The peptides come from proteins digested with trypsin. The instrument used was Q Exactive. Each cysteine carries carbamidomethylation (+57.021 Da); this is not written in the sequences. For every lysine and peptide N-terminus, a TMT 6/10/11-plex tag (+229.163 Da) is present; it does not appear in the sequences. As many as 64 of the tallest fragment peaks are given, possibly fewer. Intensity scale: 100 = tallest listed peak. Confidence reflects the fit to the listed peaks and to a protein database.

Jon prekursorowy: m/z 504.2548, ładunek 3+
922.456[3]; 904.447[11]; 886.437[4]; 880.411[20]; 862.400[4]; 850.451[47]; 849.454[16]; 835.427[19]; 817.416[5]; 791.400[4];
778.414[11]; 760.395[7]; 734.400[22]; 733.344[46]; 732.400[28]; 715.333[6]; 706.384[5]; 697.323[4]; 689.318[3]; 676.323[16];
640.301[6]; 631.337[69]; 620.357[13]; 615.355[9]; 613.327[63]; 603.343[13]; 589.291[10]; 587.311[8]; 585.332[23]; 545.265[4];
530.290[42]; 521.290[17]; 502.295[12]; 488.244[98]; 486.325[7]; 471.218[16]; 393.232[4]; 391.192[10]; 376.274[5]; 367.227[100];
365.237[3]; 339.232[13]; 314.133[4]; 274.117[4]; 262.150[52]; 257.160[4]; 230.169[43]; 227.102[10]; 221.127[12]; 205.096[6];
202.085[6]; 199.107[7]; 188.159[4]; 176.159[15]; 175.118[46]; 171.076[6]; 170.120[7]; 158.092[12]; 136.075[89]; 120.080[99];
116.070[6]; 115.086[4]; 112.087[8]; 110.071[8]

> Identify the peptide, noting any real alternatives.
- HYTFGSTPESR (99%)

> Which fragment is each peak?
{"b1": 367.227, "Imm-F": 120.080, "y4": 488.244, "Imm-Y": 136.075, "b3": 631.337, "b3-H2O": 613.327, "y2": 262.150, "y7": 733.344, "y1": 175.118, "intact tag": 230.169, "b2": 530.290, "y8": 880.411, "b5": 835.427, "y6": 676.323, "y4-NH3": 471.218, "a1": 339.232, "a3": 603.343, "a2": 502.295, "y1-NH3": 158.092, "b6-H2O": 904.447, "y3": 391.192, "y5": 589.291, "internal PE": 227.102, "Imm-R-NH3": 112.087, "Imm-H": 110.071, "b4-H2O": 760.395, "internal TP": 199.107, "y7-H2O": 715.333, "internal FG": 205.096, "b5-H2O": 817.416, "internal PES": 314.133, "y8-H2O": 862.400, "b6": 922.456}